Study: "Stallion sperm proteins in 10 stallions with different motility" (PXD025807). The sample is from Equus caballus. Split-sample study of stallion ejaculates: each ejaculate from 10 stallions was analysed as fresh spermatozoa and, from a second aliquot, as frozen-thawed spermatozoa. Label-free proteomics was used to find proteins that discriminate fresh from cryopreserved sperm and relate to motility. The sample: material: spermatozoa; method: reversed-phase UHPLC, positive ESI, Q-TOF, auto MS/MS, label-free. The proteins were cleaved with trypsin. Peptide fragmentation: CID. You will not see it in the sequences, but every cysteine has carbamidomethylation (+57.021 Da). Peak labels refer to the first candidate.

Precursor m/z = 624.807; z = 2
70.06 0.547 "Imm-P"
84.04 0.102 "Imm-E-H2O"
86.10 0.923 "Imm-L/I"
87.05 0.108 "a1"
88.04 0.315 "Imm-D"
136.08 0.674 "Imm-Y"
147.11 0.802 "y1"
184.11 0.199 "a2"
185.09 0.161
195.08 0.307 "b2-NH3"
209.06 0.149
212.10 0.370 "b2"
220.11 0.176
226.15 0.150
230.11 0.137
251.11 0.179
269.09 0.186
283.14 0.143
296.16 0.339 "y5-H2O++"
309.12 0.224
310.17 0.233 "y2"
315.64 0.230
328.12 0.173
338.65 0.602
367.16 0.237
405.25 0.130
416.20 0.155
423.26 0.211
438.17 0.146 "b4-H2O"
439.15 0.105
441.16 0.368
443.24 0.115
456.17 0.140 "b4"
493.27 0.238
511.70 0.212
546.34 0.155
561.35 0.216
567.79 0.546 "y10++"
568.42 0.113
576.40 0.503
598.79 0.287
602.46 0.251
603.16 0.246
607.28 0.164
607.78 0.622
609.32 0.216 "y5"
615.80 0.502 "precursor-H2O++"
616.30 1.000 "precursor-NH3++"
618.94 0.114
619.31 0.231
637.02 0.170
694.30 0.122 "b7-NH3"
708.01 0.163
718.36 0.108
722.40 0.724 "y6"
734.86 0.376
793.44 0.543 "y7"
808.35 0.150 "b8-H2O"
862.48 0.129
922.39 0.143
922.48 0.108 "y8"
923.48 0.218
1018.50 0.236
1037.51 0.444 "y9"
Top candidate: NPDEALADIYK (99%)
Calculated monoisotopic mass: 1247.6034 Da; Bond coverage: 8 of 10; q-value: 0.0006; Order taken from the database: A7-I9